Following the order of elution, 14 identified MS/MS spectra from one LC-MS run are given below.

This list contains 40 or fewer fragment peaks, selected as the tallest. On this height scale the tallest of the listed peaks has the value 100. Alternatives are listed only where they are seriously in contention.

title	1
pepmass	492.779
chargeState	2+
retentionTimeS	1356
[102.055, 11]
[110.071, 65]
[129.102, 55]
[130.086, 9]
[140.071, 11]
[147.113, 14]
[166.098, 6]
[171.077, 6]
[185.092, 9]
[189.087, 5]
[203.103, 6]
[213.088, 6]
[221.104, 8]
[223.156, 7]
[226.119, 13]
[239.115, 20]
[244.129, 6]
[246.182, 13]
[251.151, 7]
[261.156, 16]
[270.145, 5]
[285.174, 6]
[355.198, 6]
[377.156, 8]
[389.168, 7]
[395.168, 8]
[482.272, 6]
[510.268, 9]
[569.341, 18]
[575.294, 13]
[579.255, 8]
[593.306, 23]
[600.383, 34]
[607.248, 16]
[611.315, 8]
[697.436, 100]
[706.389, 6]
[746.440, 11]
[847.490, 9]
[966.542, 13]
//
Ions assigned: 147.113 y1+ +K, 261.156 y2+ +N, 746.440 y7+, 847.490 y8+ +T, 239.115 b2+ +HT, 510.268 b5+ +TGI, 611.315 b6+ +T, 129.102 y1-H2O+, 130.086 y1-NH3+, 244.129 y2-NH3+, 221.104 b2-H2O+, 593.306 b6-H2O+, 706.389 b7-H2O+, 482.272 a5+, 110.071 immonium H
Best candidate: HTTGITLNK - 99%
Matched intensity: 44%
Protein match: Protein FAM171B (FAM171B, Q6P995)
Species: Homo sapiens
Residues the ladder does not order: T3-I5

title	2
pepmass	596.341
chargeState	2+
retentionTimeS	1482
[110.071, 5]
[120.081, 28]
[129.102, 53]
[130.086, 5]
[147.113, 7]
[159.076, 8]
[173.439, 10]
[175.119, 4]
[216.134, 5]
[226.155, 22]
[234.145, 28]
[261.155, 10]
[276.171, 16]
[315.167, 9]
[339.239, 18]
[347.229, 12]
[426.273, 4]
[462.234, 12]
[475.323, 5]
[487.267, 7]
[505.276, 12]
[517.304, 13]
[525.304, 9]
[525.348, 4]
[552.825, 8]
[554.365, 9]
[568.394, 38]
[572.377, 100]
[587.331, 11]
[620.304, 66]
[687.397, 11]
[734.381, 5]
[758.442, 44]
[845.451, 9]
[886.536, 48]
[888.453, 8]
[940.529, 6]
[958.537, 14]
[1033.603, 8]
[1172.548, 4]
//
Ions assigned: 147.113 y1+ +K, 234.145 y2+ +S, 347.229 y3+ +I, 475.323 y4+ +K, 572.377 y5+ +P, 687.397 y6+ +D, 758.442 y7+ +A, 886.536 y8+ +K, 1033.603 y9+ +F, 517.304 y9++, 552.825 y10++ +A, 159.076 b2+ +SA, 505.276 b5+ +FKA, 620.304 b6+ +D, 845.451 b8+ +PK, 958.537 b9+ +I, 129.102 y1-H2O+, 130.086 y1-NH3+, 216.134 y2-H2O+, 554.365 y5-H2O+, 487.267 b5-H2O+, 940.529 b9-H2O+, 587.331 prec-H2O++, 226.155 internal-PK, 276.171 internal-FK, 315.167 internal-KAD, 339.239 internal-PKI, 426.273 internal-PKIS, 462.234 internal-FKAD, 120.081 immonium F
Best candidate: SAFKADPKISK - 99%
Matched intensity: 86%
Protein match: Coiled-coil domain-containing protein 77 (CCDC77, Q9BR77)
Species: Homo sapiens
Residues the ladder does not order: none

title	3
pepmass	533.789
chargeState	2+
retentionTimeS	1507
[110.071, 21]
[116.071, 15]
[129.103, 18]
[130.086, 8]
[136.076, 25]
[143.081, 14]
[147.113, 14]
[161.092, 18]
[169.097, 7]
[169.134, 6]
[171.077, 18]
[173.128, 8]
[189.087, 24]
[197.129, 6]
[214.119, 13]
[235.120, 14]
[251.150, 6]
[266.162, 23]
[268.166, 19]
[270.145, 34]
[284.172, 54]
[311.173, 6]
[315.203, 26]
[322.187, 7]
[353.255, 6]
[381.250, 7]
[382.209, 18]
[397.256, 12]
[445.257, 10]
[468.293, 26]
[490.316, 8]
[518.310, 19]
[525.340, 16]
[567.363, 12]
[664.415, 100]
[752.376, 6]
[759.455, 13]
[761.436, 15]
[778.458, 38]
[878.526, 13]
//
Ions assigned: 147.113 y1+ +K, 315.203 y3+ +PA, 525.340 y5+ +PI, 759.455 y7+ +PH, 752.376 b7+, 129.103 y1-H2O+, 130.086 y1-NH3+, 110.071 immonium H, 136.076 immonium Y
Best candidate: GSYPHPIPAK - 90%
Matched intensity: 20%
Protein match: Protein transport protein Sec24A (SEC24A, O95486)
Species: Homo sapiens
Residues the ladder does not order: G1-Y3, P4-H5, P6-I7, P8-A9
Likely also present: STVNPVAIHK, 2+, precursor 533.31. Ions: 189.087 b2+, 284.172 y2+, 397.256 y3+, 468.293 y4+, 567.363 y5+, 664.415 y6+, 778.458 y7+

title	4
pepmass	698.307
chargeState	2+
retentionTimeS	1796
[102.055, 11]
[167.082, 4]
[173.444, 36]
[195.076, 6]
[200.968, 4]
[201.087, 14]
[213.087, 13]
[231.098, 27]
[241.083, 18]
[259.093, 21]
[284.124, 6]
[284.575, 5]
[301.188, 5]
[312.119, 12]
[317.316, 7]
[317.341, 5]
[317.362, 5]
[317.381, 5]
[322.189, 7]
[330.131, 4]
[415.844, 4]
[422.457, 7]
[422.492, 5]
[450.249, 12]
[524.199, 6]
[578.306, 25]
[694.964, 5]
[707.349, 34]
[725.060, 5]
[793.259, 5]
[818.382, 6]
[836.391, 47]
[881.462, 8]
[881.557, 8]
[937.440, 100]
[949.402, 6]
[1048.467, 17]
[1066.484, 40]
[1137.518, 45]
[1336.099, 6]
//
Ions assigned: 322.189 y2+ +RF, 450.249 y3+ +Q, 578.306 y4+ +Q, 707.349 y5+ +E, 836.391 y6+ +E, 937.440 y7+ +T, 1066.484 y8+ +E, 1137.518 y9+ +A, 259.093 b2+ +EE, 330.131 b3+ +A, 818.382 y6-H2O+, 1048.467 y8-H2O+, 241.083 b2-H2O+, 312.119 b3-H2O+, 102.055 a1+, 231.098 a2+, 201.087 internal-EA
Best candidate: EEAETEEQQRF - 99%
Matched intensity: 73%
Protein match: Centromere protein S (CENPS, Q8N2Z9)
Species: Homo sapiens
Residues the ladder does not order: R10-F11

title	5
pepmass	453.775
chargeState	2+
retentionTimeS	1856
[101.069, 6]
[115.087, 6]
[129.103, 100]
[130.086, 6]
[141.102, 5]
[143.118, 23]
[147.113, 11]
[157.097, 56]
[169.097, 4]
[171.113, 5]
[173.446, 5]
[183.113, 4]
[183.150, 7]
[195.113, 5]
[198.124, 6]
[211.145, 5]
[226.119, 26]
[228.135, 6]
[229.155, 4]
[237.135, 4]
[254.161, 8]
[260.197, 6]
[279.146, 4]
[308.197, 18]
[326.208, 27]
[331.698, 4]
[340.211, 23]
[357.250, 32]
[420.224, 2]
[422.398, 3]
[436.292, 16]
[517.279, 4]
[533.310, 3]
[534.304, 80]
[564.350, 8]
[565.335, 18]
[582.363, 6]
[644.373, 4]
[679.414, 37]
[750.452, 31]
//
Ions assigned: 147.113 y1+ +K, 260.197 y2+ +L, 357.250 y3+ +P, 582.363 y5+ +QP, 679.414 y6+ +P, 340.211 y6++, 750.452 y7+ +A, 157.097 b2+ +GV, 228.135 b3+ +A, 130.086 y1-NH3+, 436.292 y4-H2O+, 565.335 y5-NH3+, 331.698 y6-NH3++, 129.103 a2+, 141.102 internal-AP-CO, 143.118 internal-VA-CO, 169.097 internal-AP, 171.113 internal-VA, 183.150 internal-PL-CO, 195.113 internal-PP, 198.124 internal-PQ-CO, 211.145 internal-PL, 226.119 internal-PQ, 308.197 internal-PPL, 420.224 internal-PQPP, 533.310 internal-PQPPL
Best candidate: GVAPQPPLK - 99%
Matched intensity: 73%
Protein match: Lysine-specific demethylase 6B (KDM6B, O15054)
Species: Homo sapiens
Residues the ladder does not order: G1-V2, Q5-P6

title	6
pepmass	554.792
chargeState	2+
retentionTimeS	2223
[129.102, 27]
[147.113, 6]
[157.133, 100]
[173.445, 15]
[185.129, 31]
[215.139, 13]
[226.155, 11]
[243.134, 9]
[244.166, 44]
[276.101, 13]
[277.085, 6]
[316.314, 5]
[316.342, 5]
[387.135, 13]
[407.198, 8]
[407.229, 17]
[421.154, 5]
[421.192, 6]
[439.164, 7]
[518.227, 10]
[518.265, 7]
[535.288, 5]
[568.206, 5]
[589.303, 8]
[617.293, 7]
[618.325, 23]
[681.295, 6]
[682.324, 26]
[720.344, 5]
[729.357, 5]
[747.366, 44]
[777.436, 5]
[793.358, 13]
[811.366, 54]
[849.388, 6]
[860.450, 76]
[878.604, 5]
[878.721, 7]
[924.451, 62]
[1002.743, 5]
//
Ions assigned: 147.113 y1+ +K, 244.166 y2+ +P, 407.229 y3+ +Y, 535.288 y4+ +Q, 682.324 y5+ +M(ox), 811.366 y6+ +E, 924.451 y7+ +L, 185.129 b2+ +AI, 129.102 y1-H2O+, 226.155 y2-H2O+, 518.265 y4-NH3+, 618.325 y5-CH4SO+, 747.366 y6-CH4SO+, 793.358 y6-H2O+, 860.450 y7-CH4SO+, 157.133 a2+, 215.139 internal-LE-CO, 243.134 internal-LE, 276.101 internal-M(ox)Q, 277.085 internal-EM(ox), 439.164 internal-M(ox)QY, 518.227 internal-LEM(ox)Q, 568.206 internal-EM(ox)QY
Best candidate: AILEM(ox)QYPK - 99%
Matched intensity: 84%
Protein match: Lysine-specific demethylase 2A (KDM2A, Q9Y2K7)
Species: Homo sapiens
Residues the ladder does not order: A1-I2

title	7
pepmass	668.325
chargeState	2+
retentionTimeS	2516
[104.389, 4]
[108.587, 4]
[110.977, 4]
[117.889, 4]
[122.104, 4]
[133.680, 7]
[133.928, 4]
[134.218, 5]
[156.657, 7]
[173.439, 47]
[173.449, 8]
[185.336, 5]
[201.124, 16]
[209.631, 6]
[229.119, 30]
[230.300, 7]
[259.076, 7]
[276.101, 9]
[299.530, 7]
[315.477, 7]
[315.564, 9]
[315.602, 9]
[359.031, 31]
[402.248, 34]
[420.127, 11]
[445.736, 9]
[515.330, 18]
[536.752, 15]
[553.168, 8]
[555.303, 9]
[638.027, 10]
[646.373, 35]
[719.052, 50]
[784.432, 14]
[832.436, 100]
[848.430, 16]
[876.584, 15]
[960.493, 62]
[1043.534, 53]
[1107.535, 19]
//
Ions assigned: 402.248 y3+ +NRI, 515.330 y4+ +I, 646.373 y5+ +M, 832.436 y7+ +GE, 960.493 y8+ +Q, 1107.535 y9+ +M(ox), 229.119 b2+ +VE, 1043.534 y9-CH4SO+, 201.124 a2+, 276.101 internal-M(ox)Q
Best candidate: VEM(ox)QGEMINRI - 99%
Matched intensity: 52%
Protein match: Syntaxin-4 (STX4, Q12846)
Species: Homo sapiens
Residues the ladder does not order: V1-E2, G5-E6, N9-I11

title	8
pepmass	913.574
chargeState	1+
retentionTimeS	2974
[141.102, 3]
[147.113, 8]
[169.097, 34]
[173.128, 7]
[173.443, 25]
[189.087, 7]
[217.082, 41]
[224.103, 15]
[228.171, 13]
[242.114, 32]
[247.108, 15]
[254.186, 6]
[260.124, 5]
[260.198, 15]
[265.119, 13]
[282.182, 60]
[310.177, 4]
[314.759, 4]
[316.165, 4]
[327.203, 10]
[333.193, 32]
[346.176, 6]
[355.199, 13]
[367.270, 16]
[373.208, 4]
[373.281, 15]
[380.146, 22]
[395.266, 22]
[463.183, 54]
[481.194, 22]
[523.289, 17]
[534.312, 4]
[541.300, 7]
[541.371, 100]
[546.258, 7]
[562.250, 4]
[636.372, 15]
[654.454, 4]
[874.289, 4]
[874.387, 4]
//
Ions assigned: 147.113 y1+ +K, 260.198 y2+ +L, 373.281 y3+ +I, 541.371 y5+ +PA, 654.454 y6+ +I, 260.124 b3+ +ATS, 373.208 b4+ +I, 541.300 b6+ +PA, 355.199 b4-H2O+, 523.289 b6-H2O+, 636.372 b7-H2O+, 282.182 internal-IPA, 395.266 internal-IPAI
Best candidate: ATSIPAILK - 99%
Matched intensity: 41%
Protein match: Pre-mRNA-processing factor 19 (PRPF19, Q9UMS4)
Species: Homo sapiens
Residues the ladder does not order: A1-S3, P5-A6

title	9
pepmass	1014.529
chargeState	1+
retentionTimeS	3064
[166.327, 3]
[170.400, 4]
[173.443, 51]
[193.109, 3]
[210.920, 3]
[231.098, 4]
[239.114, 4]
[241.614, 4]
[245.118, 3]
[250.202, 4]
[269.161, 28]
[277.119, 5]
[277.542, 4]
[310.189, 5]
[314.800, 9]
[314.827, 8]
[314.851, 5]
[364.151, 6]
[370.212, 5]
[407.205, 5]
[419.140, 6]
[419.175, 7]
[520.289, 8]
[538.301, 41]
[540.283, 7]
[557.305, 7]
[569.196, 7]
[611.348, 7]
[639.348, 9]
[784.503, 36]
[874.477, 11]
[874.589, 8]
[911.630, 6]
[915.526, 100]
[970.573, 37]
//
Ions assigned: 269.161 y2+ +HI, 370.212 y3+ +T, 538.301 y5+ +PA, 277.119 b2+ +FE, 364.151 b3+ +S, 520.289 y5-H2O+, 407.205 internal-PATH
Best candidate: FESLPATHI - 99%
Matched intensity: 21%
Protein match: Metastasis-associated protein MTA2 (MTA2, O94776)
Species: Homo sapiens
Residues the ladder does not order: F1-E2, P5-A6, H8-I9

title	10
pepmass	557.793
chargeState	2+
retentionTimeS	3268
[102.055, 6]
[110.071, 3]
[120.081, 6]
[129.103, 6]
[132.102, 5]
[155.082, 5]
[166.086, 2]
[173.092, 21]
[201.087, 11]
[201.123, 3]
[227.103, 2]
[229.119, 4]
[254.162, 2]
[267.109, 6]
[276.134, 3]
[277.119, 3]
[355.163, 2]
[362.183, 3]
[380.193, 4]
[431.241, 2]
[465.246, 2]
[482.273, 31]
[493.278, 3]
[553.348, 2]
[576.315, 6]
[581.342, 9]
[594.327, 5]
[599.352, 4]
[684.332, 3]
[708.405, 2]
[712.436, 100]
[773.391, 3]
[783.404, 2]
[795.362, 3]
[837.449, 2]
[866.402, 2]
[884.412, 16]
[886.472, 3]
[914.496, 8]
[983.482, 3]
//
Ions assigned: 132.102 y1+ +L, 712.436 y6+, 914.496 y8+ +SD, 201.087 b2+ +AE, 884.412 b8+, 983.482 b9+ +V, 866.402 b8-H2O+, 173.092 a2+, 201.123 internal-LD-CO, 229.119 internal-LD, 254.162 internal-PR, 482.273 internal-DPRL, 581.342 internal-PRLDV, 102.055 immonium E
Best candidate: AESDPRLDVL - 90%
Matched intensity: 72%
Protein match: Centrosome-associated protein 350 (CEP350, Q5VT06)
Species: Homo sapiens
Residues the ladder does not order: A1-E2, S3-D4, P5-D8

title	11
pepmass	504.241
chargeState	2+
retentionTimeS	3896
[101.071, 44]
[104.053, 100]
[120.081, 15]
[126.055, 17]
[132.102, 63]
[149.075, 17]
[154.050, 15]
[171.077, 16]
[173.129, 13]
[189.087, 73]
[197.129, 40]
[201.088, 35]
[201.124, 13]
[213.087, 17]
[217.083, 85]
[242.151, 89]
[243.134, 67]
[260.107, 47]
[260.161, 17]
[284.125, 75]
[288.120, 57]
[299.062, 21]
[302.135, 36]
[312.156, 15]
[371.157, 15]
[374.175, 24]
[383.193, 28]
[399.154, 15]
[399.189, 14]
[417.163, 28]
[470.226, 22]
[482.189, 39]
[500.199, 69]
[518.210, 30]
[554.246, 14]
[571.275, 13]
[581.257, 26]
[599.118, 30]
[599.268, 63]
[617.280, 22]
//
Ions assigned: 132.102 y1+ +L, 260.161 y2+ +Q, 217.083 b2+ +SE, 288.120 b3+ +A, 417.163 b4+ +E, 518.210 b5+ +T, 617.280 b6+ +V, 242.151 y2-H2O+, 243.134 y2-NH3+, 374.175 y3-NH3+, 399.154 b4-H2O+, 500.199 b5-H2O+, 599.268 b6-H2O+, 189.087 a2+, 173.129 internal-TV-CO, 201.088 internal-EA, 201.124 internal-TV, 260.107 internal-MQ, 284.125 internal-AET-H2O, 302.135 internal-AET, 101.071 immonium Q, 104.053 immonium M
Best candidate: SEAETVMQL - 99%
Matched intensity: 74%
Protein match: Neuron navigator 2 (NAV2, Q8IVL1)
Species: Homo sapiens
Residues the ladder does not order: S1-E2

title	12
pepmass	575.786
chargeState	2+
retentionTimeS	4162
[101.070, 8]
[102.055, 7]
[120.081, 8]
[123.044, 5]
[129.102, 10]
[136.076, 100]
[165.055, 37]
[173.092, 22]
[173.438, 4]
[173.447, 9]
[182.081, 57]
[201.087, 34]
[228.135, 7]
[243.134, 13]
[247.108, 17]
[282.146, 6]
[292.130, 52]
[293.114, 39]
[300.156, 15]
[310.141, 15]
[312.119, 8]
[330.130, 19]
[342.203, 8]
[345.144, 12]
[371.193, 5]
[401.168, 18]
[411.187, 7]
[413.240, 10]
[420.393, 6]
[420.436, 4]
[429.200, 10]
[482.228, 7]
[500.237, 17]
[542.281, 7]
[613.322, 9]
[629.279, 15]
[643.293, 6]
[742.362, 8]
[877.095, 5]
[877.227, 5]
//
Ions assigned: 182.081 y1+ +Y, 310.141 y2+ +Q, 201.087 b2+ +AE, 330.130 b3+ +E, 401.168 b4+ +A, 500.237 b5+ +V, 629.279 b6+ +E, 742.362 b7+ +L, 292.130 y2-H2O+, 293.114 y2-NH3+, 312.119 b3-H2O+, 482.228 b5-H2O+, 173.092 a2+, 228.135 internal-VQ, 243.134 internal-EL, 282.146 internal-EAV-H2O, 300.156 internal-EAV, 342.203 internal-VEL, 413.240 internal-AVEL, 429.200 internal-EEAV, 101.070 immonium Q, 102.055 immonium E, 136.076 immonium Y
Best candidate: AEEAVELVQY - 99%
Matched intensity: 76%
Protein match: DNA replication licensing factor MCM3 (MCM3, P25205)
Species: Homo sapiens
Residues the ladder does not order: A1-E2

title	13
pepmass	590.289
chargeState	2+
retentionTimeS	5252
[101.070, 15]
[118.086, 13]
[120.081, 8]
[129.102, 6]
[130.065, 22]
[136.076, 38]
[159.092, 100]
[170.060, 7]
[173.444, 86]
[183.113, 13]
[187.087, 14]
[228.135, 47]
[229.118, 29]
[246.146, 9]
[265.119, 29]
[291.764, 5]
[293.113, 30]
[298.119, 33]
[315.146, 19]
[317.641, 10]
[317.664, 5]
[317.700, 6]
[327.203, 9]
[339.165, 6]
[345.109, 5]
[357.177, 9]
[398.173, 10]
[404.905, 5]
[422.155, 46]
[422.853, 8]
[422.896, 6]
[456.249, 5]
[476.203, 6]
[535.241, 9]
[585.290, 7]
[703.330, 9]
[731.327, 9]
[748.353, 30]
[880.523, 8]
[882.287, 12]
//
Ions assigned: 118.086 y1+ +V, 246.146 y2+ +Q, 293.113 b2+ +YE, 422.155 b3+ +E, 535.241 b4+ +L, 748.353 b6+ +NV, 228.135 y2-H2O+, 229.118 y2-NH3+, 731.327 b6-NH3+, 265.119 a2+, 315.146 internal-WQ, 327.203 internal-LNV, 339.165 internal-ELN-H2O, 357.177 internal-ELN, 456.249 internal-ELNV, 101.070 immonium Q, 136.076 immonium Y, 159.092 immonium W
Best candidate: YEELNVWQV - 99%
Matched intensity: 61%
Protein match: DNA replication licensing factor MCM7 (MCM7, P33993)
Species: Homo sapiens
Residues the ladder does not order: Y1-E2, N5-V6

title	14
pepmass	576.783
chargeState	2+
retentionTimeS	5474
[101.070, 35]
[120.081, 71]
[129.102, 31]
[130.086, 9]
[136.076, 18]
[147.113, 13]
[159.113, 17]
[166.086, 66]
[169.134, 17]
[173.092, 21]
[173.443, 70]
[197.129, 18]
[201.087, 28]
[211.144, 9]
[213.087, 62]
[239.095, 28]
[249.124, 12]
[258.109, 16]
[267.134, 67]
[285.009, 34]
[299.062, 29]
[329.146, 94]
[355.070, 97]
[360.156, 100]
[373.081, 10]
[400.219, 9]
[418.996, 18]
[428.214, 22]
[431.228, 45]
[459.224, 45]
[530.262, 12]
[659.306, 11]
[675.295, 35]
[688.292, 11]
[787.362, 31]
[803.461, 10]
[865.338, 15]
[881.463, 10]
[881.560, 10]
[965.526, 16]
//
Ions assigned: 166.086 y1+ +F, 267.134 y2+ +T, 201.087 b2+ +AE, 329.146 b3+ +Q, 428.214 b4+ +V, 787.362 b7+ +PDF, 249.124 y2-H2O+, 173.092 a2+, 400.219 a4+, 360.156 internal-PDF, 459.224 internal-VPDF, 101.070 immonium Q, 120.081 immonium F
Best candidate: AEQVPDFVTF - 99%
Matched intensity: 47%
Protein match: DNA mismatch repair protein Msh3 (MSH3, P20585)
Species: Homo sapiens
Residues the ladder does not order: A1-E2, P5-F7

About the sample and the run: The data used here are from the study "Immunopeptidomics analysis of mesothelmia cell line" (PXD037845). Source species: Homo sapiens. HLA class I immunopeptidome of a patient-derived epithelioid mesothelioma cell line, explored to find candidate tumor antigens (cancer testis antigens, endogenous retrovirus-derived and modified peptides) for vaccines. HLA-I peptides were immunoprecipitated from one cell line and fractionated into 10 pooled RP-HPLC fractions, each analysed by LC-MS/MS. Prep note: protease digestion skipped. The measurements were made on Orbitrap Fusion.